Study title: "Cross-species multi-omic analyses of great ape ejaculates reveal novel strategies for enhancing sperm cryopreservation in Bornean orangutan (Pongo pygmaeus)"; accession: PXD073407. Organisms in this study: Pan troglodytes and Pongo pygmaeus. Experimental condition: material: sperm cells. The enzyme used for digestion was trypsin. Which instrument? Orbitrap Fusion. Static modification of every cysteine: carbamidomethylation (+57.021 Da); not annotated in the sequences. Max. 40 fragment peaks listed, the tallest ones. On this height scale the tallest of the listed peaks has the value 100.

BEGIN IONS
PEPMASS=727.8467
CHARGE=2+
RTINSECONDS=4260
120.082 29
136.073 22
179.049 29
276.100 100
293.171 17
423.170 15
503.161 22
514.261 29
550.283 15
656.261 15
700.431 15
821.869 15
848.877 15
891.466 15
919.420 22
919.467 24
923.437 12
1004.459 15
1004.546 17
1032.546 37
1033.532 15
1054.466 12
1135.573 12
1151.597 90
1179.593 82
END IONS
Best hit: RLEDLEYLFPC (0.99)
Calculated mass: 1453.6912 Da
Error: -8.5 ppm
Explained intensity: 54%
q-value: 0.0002
Precursor neutral mass: 1453.679 Da
What each peak is:
- 179.05: y1
- 276.10: y2
- 423.17: y3
- 514.26: b4
- 919.47: b7
- 1032.55: b8
- 1179.59: b9
- 923.44: y7-18
- 1004.55: a8
- 120.08: immonium F